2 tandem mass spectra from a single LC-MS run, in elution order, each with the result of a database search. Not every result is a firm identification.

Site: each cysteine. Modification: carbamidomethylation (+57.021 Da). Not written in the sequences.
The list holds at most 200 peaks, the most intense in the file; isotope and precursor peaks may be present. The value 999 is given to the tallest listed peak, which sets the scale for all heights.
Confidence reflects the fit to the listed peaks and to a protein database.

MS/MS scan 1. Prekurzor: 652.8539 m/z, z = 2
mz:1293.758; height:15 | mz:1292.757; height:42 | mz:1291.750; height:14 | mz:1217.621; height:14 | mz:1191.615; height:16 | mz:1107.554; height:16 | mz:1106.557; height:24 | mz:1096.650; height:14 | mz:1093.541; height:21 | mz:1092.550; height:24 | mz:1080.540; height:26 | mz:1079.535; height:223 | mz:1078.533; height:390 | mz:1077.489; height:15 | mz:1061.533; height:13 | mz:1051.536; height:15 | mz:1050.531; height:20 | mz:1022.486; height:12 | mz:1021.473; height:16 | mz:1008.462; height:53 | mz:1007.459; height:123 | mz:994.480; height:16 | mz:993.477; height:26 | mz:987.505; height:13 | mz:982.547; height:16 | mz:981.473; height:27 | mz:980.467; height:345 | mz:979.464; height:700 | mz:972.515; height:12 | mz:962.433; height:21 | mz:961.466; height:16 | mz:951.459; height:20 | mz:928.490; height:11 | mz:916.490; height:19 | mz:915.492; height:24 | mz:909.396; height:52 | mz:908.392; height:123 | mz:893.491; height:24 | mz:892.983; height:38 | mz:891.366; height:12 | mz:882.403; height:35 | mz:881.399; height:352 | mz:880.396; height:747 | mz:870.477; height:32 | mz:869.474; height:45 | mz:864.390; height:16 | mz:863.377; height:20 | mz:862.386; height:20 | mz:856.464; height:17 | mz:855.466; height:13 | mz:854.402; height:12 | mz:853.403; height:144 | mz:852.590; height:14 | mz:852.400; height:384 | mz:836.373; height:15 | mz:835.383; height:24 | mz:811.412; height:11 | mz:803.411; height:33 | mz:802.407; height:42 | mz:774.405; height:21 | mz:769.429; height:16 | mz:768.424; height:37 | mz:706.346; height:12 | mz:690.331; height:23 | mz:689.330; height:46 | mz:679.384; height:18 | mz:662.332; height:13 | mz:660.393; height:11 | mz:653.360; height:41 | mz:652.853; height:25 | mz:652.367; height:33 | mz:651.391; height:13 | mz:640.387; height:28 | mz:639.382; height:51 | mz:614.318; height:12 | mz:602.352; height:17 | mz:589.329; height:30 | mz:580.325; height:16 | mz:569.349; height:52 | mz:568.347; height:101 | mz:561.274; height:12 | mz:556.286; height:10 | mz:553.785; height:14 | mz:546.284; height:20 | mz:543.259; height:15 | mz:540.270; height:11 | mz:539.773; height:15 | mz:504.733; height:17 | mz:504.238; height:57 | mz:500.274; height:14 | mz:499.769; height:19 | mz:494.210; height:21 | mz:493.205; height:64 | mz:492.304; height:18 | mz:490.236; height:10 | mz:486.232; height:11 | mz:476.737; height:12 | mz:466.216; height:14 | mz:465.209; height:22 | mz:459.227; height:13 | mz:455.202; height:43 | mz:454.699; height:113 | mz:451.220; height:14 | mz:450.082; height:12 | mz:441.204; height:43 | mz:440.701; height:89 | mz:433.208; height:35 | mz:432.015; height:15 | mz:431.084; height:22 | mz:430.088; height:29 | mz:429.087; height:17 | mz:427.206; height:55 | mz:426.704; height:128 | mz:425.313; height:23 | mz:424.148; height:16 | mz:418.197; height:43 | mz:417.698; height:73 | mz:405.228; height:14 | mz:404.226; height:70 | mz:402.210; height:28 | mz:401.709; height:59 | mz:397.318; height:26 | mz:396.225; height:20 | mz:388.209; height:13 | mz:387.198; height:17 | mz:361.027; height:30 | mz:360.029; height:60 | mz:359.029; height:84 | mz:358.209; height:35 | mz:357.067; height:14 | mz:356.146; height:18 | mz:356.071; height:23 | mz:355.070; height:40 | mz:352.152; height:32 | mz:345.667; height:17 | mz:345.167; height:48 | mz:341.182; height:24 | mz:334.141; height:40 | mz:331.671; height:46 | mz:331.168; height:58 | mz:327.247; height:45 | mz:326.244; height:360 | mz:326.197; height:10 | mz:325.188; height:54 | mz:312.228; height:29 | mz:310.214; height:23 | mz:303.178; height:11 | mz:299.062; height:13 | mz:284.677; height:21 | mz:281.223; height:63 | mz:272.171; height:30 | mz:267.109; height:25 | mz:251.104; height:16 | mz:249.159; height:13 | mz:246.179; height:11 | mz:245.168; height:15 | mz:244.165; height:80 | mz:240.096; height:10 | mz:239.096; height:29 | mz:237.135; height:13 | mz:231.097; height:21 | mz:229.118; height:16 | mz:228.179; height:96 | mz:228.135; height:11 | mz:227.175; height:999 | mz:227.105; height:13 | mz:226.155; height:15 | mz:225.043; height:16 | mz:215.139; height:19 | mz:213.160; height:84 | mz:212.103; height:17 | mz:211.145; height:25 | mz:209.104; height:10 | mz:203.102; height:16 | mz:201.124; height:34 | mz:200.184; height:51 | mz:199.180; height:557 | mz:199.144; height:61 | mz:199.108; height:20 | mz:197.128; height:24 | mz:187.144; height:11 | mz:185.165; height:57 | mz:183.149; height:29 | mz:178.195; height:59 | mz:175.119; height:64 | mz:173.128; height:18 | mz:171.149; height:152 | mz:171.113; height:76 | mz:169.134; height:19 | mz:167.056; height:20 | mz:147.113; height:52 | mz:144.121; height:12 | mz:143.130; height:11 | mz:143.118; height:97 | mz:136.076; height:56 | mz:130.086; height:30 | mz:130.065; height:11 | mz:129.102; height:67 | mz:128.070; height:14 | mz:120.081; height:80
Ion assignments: no assignments
Top candidate: unassigned
A peptide near this m/z would explain some peaks: VAPEEHPVLLTEAPLNPK (3+, m/z 652.03): y1 147.113 | b2 171.113 | y2 244.165 | y3 358.209 | y5 568.347 | y6 639.382 | y7 768.424 | y8 869.474 | b9 972.515

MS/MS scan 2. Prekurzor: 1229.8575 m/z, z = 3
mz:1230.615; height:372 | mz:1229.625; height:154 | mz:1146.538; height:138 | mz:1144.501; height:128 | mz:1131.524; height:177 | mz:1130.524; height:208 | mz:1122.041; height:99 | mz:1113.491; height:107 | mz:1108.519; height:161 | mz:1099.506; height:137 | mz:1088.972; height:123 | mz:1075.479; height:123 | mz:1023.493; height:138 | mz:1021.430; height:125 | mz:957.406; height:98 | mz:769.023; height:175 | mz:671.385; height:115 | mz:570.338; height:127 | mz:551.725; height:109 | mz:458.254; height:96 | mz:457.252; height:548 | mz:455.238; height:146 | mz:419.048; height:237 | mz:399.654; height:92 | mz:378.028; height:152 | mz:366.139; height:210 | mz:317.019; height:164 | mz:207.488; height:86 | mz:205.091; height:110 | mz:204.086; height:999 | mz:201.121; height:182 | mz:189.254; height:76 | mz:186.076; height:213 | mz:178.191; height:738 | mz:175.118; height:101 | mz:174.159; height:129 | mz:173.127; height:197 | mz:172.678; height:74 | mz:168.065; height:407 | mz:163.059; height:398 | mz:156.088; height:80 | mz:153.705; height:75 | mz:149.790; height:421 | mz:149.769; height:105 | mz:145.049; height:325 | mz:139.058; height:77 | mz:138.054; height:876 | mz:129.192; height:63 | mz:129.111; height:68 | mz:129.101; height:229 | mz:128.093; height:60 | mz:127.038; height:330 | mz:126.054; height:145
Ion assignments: no assignments
Top candidate: no reliable match

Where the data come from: Sample organism: Homo sapiens. Digestion enzyme: trypsin. Fragmentation method: HCD.